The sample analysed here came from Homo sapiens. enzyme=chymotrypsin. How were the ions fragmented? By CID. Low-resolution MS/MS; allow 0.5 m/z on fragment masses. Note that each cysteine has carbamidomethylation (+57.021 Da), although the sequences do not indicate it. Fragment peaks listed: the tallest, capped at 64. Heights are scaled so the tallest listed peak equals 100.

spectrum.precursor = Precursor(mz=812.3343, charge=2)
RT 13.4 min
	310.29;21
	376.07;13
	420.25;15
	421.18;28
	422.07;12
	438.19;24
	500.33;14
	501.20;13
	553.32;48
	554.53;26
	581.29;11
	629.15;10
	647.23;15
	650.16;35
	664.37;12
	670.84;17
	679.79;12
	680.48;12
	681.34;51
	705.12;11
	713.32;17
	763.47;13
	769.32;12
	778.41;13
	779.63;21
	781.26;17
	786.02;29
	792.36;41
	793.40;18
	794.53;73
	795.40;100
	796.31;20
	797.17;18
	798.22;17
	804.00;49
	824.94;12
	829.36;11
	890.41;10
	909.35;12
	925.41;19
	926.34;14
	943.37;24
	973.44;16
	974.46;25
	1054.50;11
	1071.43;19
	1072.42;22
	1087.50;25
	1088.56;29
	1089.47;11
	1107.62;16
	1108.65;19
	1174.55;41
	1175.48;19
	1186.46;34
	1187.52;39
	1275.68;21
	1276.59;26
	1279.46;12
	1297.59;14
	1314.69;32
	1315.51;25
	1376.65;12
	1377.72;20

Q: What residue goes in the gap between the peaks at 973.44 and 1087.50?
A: gap=114.06; residue=asparagine (N); residue mass=114.04

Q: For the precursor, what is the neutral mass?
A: Neutral mass = 2 × (m/z − 1.00728) = 1622.654 Da.

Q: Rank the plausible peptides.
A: CSTTSNYEQDQKY [99%]

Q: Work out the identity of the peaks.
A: y5 (681.34); y4 (553.32); y9 (1174.55); b10 (1186.46); b11 (1314.69); y8 (1087.50); b11 isotope (1315.51); y3 (438.19); b8 (943.37); y2 (310.29); y10 (1275.68); b8-H2O (925.41); y9 isotope (1175.48); b9 (1071.43); y7 (973.44); y3-H2O (420.25); b11-NH3 (1297.59); y11 (1376.65); y5-NH3 (664.37); b9-NH3 (1054.50)